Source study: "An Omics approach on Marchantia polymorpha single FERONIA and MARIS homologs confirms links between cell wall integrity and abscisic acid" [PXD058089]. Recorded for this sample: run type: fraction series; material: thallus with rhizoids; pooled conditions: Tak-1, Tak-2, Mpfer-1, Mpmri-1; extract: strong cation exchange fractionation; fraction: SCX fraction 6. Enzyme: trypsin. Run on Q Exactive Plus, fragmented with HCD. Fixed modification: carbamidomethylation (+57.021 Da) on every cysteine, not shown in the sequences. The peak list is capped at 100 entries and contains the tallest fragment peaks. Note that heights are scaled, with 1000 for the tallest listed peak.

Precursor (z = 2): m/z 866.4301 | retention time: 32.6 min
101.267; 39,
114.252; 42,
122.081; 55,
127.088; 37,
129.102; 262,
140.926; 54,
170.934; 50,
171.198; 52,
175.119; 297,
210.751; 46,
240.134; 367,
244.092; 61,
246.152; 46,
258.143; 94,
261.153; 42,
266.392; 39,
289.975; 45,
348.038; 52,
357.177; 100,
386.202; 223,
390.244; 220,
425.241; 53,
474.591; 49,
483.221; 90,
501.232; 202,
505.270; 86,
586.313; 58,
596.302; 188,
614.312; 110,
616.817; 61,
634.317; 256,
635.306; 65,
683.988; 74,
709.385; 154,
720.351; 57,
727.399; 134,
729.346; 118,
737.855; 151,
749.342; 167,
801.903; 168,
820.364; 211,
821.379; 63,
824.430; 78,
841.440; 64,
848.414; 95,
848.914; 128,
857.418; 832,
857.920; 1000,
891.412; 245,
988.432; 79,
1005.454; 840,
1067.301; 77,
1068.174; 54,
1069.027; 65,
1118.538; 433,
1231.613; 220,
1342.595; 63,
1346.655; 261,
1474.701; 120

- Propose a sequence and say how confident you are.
  EKQDLINAADEDSKR [very strong, 99%]

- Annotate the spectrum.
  {"y1 +R": 175.12, "y3 +SK": 390.24, "y4 +D": 505.27, "y5 +E": 634.32, "y6 +D": 749.34, "y7 +A": 820.36, "y8 +A": 891.41, "y9 +N": 1005.45, "y10 +I": 1118.54, "y11 +L": 1231.61, "y12 +D": 1346.66, "y13 +Q": 1474.70, "y13²⁺": 737.86, "y14²⁺ +K": 801.90, "b2 +EK": 258.14, "b3 +Q": 386.20, "b4 +D": 501.23, "b5 +L": 614.31, "b6 +I": 727.40, "b7 +N": 841.44, "b12": 1342.60, "y9-NH3": 988.43, "y13-NH3²⁺": 729.35, "b2-H2O": 240.13, "b4-H2O": 483.22, "b5-H2O": 596.30, "b6-H2O": 709.39, "a5": 586.31, "precursor-H2O²⁺": 857.42, "precursor-NH3²⁺": 857.92, "QD internal": 244.09, "QDL internal": 357.18}

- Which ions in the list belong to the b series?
  b2, b3, b4, b5, b6, b7 and b12.

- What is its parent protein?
  ATP synthase subunit b, chloroplastic (atpF, P06291), residues 106 to 120.